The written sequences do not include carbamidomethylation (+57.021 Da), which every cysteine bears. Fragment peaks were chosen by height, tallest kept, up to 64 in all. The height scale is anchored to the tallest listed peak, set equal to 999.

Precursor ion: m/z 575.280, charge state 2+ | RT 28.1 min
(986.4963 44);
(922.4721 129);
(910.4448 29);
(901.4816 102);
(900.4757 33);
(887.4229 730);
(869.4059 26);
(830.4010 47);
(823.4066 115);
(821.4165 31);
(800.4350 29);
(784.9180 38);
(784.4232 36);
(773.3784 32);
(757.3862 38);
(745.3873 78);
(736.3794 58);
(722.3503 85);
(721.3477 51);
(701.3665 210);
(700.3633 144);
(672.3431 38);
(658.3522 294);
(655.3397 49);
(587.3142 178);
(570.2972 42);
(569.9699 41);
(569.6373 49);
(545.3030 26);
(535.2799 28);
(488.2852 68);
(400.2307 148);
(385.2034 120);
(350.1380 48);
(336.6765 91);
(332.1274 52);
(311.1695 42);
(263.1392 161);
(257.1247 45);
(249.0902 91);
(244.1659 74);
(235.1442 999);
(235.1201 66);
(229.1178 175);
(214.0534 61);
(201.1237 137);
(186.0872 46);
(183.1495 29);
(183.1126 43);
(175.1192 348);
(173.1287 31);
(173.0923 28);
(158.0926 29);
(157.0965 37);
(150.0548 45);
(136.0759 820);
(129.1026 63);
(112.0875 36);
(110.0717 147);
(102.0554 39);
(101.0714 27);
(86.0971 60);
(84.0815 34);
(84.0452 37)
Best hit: YVGGDAPSLDR, confident, 99%
Mods: none; Elemental formula: C49H76N14O18; Calculated monoisotopic mass: 1148.5462 Da; Explained intensity: 60%; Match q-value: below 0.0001; Protein: Transcription-repair-coupling factor (mfd, Q0RCG4); Observed mass: 1148.545 Da; Order not shown by the fragments: P7-D10
Ion assignments: immonium L/I (86.0971); immonium R-NH3 (112.0875); int(VG-CO) (129.1026); immonium Y (136.0759); int(VG) (157.0965); y1-NH3 (158.0926); int(SL-CO) (173.1287); y1 (175.1192); int(SL-H2O) (183.1126); int(SL) (201.1237); int(LD) (229.1178); a2 (235.1442); b2 (263.1392); y5 (587.3142); y6 (658.3522); y7 (773.3784); y8 (830.4010); y9-H2O (869.4059); y9 (887.4229); y10 (986.4963)

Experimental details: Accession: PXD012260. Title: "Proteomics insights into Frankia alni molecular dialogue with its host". The sample was taken from Frankia alni ACN14a. Proteomic profiling of the nitrogen-fixing actinobacterium Frankia alni ACN14a to define proteins involved in its molecular dialogue with its actinorhizal plant host. The sample: strain: ACN14a. Proteins were proteolysed with trypsin. The instrument used was Q Exactive.